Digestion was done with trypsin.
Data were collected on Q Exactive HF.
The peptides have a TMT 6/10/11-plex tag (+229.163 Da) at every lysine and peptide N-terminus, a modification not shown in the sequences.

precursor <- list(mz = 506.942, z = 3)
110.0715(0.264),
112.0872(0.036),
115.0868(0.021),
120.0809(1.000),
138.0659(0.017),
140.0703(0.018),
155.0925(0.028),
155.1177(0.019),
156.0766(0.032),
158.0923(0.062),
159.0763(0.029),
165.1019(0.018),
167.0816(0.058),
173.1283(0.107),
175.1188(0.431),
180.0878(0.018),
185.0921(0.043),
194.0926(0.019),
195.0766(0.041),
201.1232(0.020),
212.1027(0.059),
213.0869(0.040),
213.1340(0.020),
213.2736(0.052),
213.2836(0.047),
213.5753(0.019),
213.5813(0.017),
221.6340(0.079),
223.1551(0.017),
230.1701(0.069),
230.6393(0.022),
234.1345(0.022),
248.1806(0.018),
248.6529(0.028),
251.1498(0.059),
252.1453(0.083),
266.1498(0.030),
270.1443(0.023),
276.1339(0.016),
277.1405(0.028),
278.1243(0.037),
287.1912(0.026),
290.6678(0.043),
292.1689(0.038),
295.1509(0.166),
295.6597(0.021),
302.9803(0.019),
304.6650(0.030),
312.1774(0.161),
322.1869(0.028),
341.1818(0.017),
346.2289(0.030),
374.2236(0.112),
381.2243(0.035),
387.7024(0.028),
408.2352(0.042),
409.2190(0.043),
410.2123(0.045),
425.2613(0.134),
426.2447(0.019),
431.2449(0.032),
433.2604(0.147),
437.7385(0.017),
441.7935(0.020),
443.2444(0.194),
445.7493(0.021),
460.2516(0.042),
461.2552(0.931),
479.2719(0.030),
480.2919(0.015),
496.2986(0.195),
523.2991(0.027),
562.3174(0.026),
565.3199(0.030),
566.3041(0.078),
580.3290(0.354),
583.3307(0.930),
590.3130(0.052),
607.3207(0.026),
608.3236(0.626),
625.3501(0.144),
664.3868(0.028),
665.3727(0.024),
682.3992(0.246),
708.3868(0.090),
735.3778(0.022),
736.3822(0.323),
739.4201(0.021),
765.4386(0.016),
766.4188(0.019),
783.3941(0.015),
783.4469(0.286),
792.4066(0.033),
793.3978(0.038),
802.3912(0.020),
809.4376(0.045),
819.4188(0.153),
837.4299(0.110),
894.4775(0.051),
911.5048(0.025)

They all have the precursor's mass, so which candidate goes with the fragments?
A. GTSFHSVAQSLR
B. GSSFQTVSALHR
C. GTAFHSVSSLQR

B, GSSFQTVSALHR. Matched b and y ion counts: 3 for A, 17 for B and 3 for C.

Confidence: 99%
Peaks accounted for: F immonium 120.0809; b3 461.2552; y5 583.3307; b4 608.3236; y1 175.1188; a4 580.3290; b5 736.3822; y7 783.4469; H immonium 110.0715; y6 682.3992; y4 496.2986; b3-H2O 443.2444; y2-NH3 295.1509; y2 312.1774; b6-H2O 819.4188; a3 433.2604; y3 425.2613; b2 374.2236; b6 837.4299; internal TV-CO 173.1283; a5 708.3868; y5-NH3 566.3041; cleaved tag 230.1701; y1-NH3 158.0923; internal LH 251.1498; b4-H2O 590.3130; y8-NH3 894.4775; a6 809.4376; internal SALH 409.2190; y3-NH3 408.2352; y5++ 292.1689; R-NH3 immonium 112.0872; a2 346.2289; y4-NH3 479.2719; y5-H2O 565.3199; internal SA 159.0763; y4++ 248.6529; y6-H2O 664.3868; internal ALH 322.1869; b1 287.1912; y8 911.5048; y6-NH3 665.3727; internal TV 201.1232; y3++ 213.1340; y7-NH3 766.4188; internal LH-CO 223.1551; internal FQ 276.1339; y7-H2O 765.4386